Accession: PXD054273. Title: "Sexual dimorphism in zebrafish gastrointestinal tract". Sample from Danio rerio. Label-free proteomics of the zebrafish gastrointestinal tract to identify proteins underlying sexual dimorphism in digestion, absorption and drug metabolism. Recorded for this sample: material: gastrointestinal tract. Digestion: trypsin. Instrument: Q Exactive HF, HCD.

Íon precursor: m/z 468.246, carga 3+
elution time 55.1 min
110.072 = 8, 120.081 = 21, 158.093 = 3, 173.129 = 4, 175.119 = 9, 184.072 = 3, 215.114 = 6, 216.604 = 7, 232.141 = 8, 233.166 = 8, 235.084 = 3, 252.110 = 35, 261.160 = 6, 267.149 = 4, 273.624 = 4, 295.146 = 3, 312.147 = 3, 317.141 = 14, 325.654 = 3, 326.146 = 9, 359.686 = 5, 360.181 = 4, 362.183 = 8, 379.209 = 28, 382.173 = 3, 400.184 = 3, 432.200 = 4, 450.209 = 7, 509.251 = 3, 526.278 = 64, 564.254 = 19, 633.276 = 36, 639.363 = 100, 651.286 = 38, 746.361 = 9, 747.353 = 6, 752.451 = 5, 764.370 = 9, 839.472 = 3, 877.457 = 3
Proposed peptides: {"HNPTNSILFFGR": "near certain"}
PTMs: none | Molecular formula: C64H95N19O17 | Calculated monoisotopic mass: 1401.7153 Da | Intensity explained: 94% | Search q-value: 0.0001 | Source protein: Leukocyte elastase inhibitor isoform X1 (serpinb1, A0AC58I2K6) | Species: Danio rerio | Observed mass: 1401.716 Da | Order taken from the database: H1-N2, P3-T4
Fragment assignments:
immonium H 110.072
immonium F 120.081
y1-NH3 158.093
y1 175.119
y2-NH3 215.114
b4-H2O^2 216.604
y2 232.141
internal-LF-CO 233.166
b2-NH3 235.084
b2 252.110
internal-LF 261.160
internal-FF-CO 267.149
b5-H2O^2 273.624
internal-FF 295.146
b6-H2O^2 317.141
b6^2 326.146
y3-NH3 362.183
y3 379.209
internal-PTNS 400.184
b4-H2O 432.200
b4 450.209
y4-NH3 509.251
y4 526.278
b5 564.254
b6-H2O 633.276
y5 639.363
b6 651.286
b7-H2O 746.361
y6 752.451
b7 764.370
y7 839.472
b8 877.457